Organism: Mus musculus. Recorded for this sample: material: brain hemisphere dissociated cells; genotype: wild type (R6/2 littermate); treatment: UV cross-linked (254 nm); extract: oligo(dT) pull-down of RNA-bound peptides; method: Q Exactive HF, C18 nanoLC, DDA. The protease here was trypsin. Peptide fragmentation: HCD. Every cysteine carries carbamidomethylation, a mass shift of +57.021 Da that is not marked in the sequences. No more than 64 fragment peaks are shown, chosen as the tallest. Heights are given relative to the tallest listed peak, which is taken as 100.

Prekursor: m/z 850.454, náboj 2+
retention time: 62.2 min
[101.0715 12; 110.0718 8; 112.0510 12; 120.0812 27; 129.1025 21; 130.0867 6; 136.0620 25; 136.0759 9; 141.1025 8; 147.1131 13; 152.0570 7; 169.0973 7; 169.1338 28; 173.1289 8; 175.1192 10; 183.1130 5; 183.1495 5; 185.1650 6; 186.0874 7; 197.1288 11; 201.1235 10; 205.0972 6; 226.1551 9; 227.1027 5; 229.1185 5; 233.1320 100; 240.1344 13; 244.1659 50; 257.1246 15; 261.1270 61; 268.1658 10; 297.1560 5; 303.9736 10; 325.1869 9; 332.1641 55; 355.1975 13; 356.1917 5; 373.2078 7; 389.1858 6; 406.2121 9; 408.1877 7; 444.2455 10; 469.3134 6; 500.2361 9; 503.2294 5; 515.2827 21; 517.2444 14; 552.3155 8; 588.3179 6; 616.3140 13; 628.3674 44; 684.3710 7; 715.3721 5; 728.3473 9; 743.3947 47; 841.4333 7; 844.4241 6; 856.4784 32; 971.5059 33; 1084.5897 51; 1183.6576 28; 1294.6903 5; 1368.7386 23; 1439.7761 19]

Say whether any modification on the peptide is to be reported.
Yes: oxidation on M1 and deamidation on N10.

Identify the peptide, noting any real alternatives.
M[+15.9949]IAGQVLDIN[+0.9840]LAAEPK
Confidence: firm, 99%

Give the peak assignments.
* 101.0715 = immonium Q
* 129.1025 = y1-H2O+
* 130.0867 = y1-NH3+
* 147.1131 = y1+
* 186.0874 = GQ internal
* 197.1288 = b2-CH4SO+
* 201.1235 = LD-CO internal
* 226.1551 = y2-H2O+
* 227.1027 = EP internal
* 229.1185 = LD internal
* 233.1320 = a2+
* 244.1659 = y2+
* 257.1246 = AGQ internal
* 261.1270 = b2+
* 268.1658 = b3-CH4SO+
* 325.1869 = b4-CH4SO+
* 332.1641 = b3+
* 355.1975 = y3-H2O+
* 356.1917 = AGQV internal
* 373.2078 = y3+
* 389.1858 = b4+
* 444.2455 = y4+
* 515.2827 = y5+
* 517.2444 = b5+
* 552.3155 = b6-CH4SO+
* 588.3179 = a6+
* 616.3140 = b6+
* 628.3674 = y6+
* 743.3947 = y7+
* 844.4241 = b8+
* 856.4784 = y8+
* 971.5059 = y9+
* 1084.5897 = y10+
* 1183.6576 = y11+
* 1294.6903 = y12-NH3+
* 1368.7386 = y13+
* 1439.7761 = y14+